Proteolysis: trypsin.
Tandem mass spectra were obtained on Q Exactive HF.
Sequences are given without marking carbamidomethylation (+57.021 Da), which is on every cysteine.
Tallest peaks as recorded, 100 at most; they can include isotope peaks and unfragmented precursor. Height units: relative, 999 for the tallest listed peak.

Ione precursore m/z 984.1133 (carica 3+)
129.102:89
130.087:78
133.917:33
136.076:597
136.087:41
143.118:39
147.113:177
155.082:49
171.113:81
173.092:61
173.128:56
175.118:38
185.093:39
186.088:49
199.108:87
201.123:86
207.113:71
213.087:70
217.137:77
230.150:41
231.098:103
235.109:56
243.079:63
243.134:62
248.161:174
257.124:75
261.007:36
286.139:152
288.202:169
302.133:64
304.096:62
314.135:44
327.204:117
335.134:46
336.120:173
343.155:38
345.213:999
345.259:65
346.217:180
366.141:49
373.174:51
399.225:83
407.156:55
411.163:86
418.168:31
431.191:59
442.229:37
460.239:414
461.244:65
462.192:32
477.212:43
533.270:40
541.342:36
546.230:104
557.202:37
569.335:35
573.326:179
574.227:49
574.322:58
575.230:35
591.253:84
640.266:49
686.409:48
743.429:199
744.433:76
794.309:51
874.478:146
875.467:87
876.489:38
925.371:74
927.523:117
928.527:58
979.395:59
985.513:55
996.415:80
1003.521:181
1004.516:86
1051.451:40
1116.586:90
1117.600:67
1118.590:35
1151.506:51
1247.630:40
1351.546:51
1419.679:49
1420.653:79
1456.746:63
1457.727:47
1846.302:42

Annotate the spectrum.
  147.113 y1+
  248.161 y2+
  345.213 y3+
  460.239 y4+
  573.326 y5+
  686.409 y6+
  743.429 y7+
  874.478 y8+
  1003.521 y9+
  1116.586 y10+
  1247.630 y11+
  1419.679 y13+
  257.124 b3+
  591.253 b6+
  925.371 b9+
  996.415 b10+
  129.102 y1-H2O+
  130.087 y1-NH3+
  230.150 y2-H2O+
  327.204 y3-H2O+
  442.229 y4-H2O+
  411.163 b5-NH3+
  574.227 b6-NH3+
  794.309 b8-NH3+
  979.395 b10-NH3+
  1351.546 b14-NH3+
  143.118 int(GI-CO)
  155.082 int(AT-H2O)
  171.113 int(GI)
  173.092 int(AT)
  185.093 int(DP-CO)
  186.088 int(GQ)
  199.108 int(PT)
  207.113 int(AY-CO)
  213.087 int(DP)
  231.098 int(TE)
  235.109 int(AY)
  243.134 int(IE)
  302.133 int(ATE)
  304.096 int(GDM)
  314.135 int(DPT)
  335.134 int(GNY)
  336.120 int(YGD)
  373.174 int(AATE)
  407.156 int(AYGD)
  136.076 immonium Y
  346.217 y3+ M+1
  461.244 y4+ M+1
  575.230 b6-NH3+ M+1
  744.433 y7+ M+1
  1004.516 y9+ M+1

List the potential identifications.
AGQGNYGYNAATEAYGDMIEMGILDPTK
Certainty: confident, 99%
Other contenders: none in contention
Likely also present: GDLIIGINNMPIGSLGDLR (2+), giving y1+ 175.118, b3+ 286.139, y2+ 288.202, b4+ 399.225, y9+ 927.523, y14+ 1456.746